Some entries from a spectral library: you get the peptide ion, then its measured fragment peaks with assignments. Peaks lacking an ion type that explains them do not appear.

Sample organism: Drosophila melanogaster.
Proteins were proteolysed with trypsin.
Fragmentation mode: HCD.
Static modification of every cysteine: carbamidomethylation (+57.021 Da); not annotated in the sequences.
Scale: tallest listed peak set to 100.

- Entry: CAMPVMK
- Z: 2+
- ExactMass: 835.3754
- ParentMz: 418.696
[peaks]
104.054 <27> Imm-M
129.103 <100> y1-H2O
130.087 <23> y1-NH3
133.044 <23> a1
147.113 <37> y1
204.081 <51> a2
214.065 <3> b2-H2O
232.076 <34> b2
260.144 <5> y2-H2O
278.154 <36> y2
328.170 <24> internal-MPV
345.106 <4> b3-H2O
363.117 <19> b3
377.223 <6> y3
399.209 <3> internal-AMPV
410.183 <6> parent-NH3 2+
459.210 <5> internal-MPVM
460.170 <3> b4
474.276 <45> y4
541.228 <3> b5-H2O
559.238 <3> b5
605.317 <26> y5
676.354 <12> y6
$$$$
Confidence: very strong

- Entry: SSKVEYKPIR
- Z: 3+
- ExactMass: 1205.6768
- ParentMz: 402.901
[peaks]
101.108 <2> Imm-K
102.056 <7> Imm-E
112.088 <4> Imm-R-NH3
136.076 <14> Imm-Y
143.082 <1> b3-H2O 2+
147.077 <11> a2
158.093 <8> y1-NH3
175.072 <8> b2
175.120 <41> y1
183.150 <6> internal-PI-CO
193.132 <13> y3 2+
198.124 <2> internal-SK-H2O
201.124 <5> internal-VE-CO
211.145 <4> internal-PI
216.135 <5> internal-SK
228.171 <2> internal-KV
229.119 <6> internal-VE
271.177 <3> y2-NH3
285.157 <2> b3-H2O
288.204 <34> y2
292.166 <6> internal-YK
297.194 <1> internal-SKV-H2O
303.168 <3> b3
315.204 <2> internal-SKV
338.712 <5> y5 2+
339.207 <1> internal-KVE-H2O
357.214 <2> internal-KVE
367.247 <3> y3-H2O
368.230 <6> y3-NH3
373.891 <2> y9 3+
384.225 <8> b4-H2O
385.257 <100> y3
392.182 <2> internal-VEY
394.227 <4> y6-H2O 2+
444.248 <2> internal-SKVE
452.767 <7> y7 2+
513.270 <2> b5-H2O
513.352 <9> y4
516.817 <6> y8 2+
520.278 <3> internal-KVEY
531.280 <9> b5
560.331 <4> y9 2+
666.349 <2> a6
676.418 <12> y5
694.345 <2> b6
805.460 <12> y6
904.530 <7> y7
$$$$
Confidence: very strong

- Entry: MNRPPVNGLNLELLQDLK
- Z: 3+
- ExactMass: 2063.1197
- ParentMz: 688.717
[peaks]
101.072 <12> Imm-Q
102.056 <9> Imm-E
104.054 <54> Imm-M
129.103 <28> y1-H2O
130.087 <17> y1-NH3
143.118 <12> internal-GL-CO
147.113 <29> y1
169.134 <10> internal-PV-CO
171.114 <10> internal-GL
172.072 <11> internal-NG
197.129 <6> internal-PV
200.140 <32> internal-LN-CO
215.140 <25> internal-LE-CO
228.135 <30> internal-LN
229.065 <7> b2-NH3
242.150 <16> internal-LQ
243.134 <19> internal-LE
244.094 <17> internal-QD
246.091 <8> b2
260.198 <45> y2
285.157 <19> internal-NGL
294.183 <10> internal-PPV
356.219 <10> internal-LEL
357.178 <40> internal-NLE
357.216 <6> y3-H2O
375.225 <30> y3
399.201 <6> internal-NGLN
402.193 <40> b3
425.207 <7> b8-NH3 2+
433.720 <12> b8 2+
470.263 <27> internal-LNLE
485.274 <14> y4-H2O
486.257 <20> y4-NH3
503.284 <33> y4
547.284 <12> b10 2+
603.827 <12> b11 2+
604.329 <13> b11 2+ M+1
616.369 <69> y5
667.373 <24> a6
695.370 <40> b6
729.453 <90> y6
809.411 <26> b7
838.437 <15> a8
840.482 <15> y7-H2O
858.497 <90> y7
866.433 <100> b8
951.528 <23> a9
962.498 <7> b9-NH3
971.582 <42> y8
979.516 <32> b9
1068.594 <14> y9-NH3
1085.623 <57> y9
1093.562 <47> b10
1206.653 <7> b11
$$$$
Confidence: very strong

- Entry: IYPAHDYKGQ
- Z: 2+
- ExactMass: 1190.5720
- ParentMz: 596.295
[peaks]
101.072 <17> Imm-Q
110.072 <46> Imm-H
130.050 <13> y1-NH3
136.076 <100> Imm-Y
147.077 <27> y1
187.072 <18> y2-NH3
204.099 <15> y2
249.161 <93> a2
277.156 <27> b2
332.193 <13> y3
374.176 <26> y6 2+
409.695 <16> y7 2+
421.185 <27> internal-PAHD
458.222 <42> y8 2+
495.258 <28> y4
584.248 <28> internal-PAHDY
610.287 <23> y5
712.344 <22> internal-PAHDYK
747.345 <35> y6
818.382 <13> y7
915.437 <44> y8
$$$$
Confidence: very strong